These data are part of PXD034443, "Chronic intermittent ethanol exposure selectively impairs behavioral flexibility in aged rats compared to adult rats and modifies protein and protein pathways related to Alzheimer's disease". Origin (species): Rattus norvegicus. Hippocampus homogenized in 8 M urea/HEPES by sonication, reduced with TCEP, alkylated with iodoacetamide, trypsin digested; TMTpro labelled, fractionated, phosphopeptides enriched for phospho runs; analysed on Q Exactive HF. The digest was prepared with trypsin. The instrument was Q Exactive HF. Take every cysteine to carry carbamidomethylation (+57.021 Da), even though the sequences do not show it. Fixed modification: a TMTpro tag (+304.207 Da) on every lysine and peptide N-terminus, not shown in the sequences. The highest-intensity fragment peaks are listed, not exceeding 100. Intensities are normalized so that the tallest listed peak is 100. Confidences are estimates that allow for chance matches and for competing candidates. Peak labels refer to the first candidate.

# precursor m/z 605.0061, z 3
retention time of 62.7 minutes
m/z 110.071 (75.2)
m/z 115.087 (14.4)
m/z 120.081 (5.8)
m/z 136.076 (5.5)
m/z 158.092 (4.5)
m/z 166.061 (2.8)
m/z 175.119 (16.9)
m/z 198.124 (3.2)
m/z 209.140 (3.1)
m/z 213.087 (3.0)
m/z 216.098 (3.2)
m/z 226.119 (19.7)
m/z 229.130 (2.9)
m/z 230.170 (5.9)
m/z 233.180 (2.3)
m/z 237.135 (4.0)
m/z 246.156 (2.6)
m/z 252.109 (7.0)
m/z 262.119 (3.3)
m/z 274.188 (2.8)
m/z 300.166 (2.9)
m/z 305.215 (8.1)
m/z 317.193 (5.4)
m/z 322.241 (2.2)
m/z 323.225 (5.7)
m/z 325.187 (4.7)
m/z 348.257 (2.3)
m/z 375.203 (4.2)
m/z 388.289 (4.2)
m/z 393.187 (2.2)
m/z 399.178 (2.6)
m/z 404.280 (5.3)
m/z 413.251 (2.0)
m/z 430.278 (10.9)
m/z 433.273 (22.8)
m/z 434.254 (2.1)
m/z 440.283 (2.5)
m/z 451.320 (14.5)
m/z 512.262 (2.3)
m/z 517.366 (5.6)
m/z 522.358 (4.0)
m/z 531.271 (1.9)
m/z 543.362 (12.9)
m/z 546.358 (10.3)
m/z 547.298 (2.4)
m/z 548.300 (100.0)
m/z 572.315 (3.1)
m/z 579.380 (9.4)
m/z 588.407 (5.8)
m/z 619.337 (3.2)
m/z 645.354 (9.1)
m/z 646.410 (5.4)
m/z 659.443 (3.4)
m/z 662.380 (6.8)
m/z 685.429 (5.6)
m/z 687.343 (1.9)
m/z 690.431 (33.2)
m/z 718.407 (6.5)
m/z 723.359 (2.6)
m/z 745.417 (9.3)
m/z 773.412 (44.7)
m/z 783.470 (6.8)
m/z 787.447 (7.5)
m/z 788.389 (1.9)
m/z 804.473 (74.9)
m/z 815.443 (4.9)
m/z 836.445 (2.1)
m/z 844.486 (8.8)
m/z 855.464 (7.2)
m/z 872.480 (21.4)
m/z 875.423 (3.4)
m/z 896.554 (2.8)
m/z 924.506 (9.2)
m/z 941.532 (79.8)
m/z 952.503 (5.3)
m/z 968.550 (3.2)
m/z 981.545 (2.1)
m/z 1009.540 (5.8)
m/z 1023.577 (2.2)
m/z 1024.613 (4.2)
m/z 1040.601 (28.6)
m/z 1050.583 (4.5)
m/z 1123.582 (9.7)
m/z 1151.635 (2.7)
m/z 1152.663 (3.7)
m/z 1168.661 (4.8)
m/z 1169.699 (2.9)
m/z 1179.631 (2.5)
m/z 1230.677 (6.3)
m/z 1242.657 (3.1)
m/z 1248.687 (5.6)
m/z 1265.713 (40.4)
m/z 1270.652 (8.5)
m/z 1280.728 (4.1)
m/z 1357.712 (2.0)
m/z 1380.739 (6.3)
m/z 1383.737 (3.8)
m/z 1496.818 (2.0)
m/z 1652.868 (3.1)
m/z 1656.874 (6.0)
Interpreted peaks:
175.119: y(1) +R
246.156: y(2) +A
317.193: y(3) +A
430.278: y(4) +L
543.362: y(5) +I
690.431: y(6) +F
804.473: y(7) +N
941.532: y(8) +H
1040.601: y(9) +V
1168.661: y(10) +Q
1265.713: y(11) +P
1380.739: y(12) +D
433.273: b(1) +Q
548.300: b(2) +D
645.354: b(3) +P
773.412: b(4) +Q
872.480: b(5) +V
1009.540: b(6) +H
1123.582: b(7) +N
1270.652: b(8) +F
1383.737: b(9) +I
1496.818: b(10) +L
158.092: y(1)-NH3
229.130: y(2)-NH3
300.166: y(3)-NH3
413.251: y(4)-NH3
787.447: y(7)-NH3
924.506: y(8)-NH3
1023.577: y(9)-NH3
1151.635: y(10)-NH3
1248.687: y(11)-NH3
531.271: b(2)-NH3
745.417: a(4)
844.486: a(5)
981.545: a(6)
1242.657: a(8)
198.124: internal-PQ-CO
209.140: internal-VH-CO
213.087: internal-DP
226.119: internal-PQ
237.135: internal-VH
252.109: internal-HN
262.119: internal-NF
325.187: internal-PQV
375.203: internal-NFI
399.178: internal-HNF
512.262: internal-HNFI
723.359: internal-PQVHNF
110.071: Imm-H
120.081: Imm-F
305.215: cleaved tag
Suggested sequence: QDPQVHNFILAAR, high, 99%
PTMs: only the fixed ones
Chemical formula: C75[13C]7H130N22[15N]2O22
Mass error: -0.1 ppm
Explained intensity: 77%
Bonds covered: 12 of 12
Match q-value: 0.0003
Source protein: Inactive rhomboid protein 1 (Rhbdf1, Q499S9)
Neutral mass: 1811.996 Da
Order not shown by the fragments: none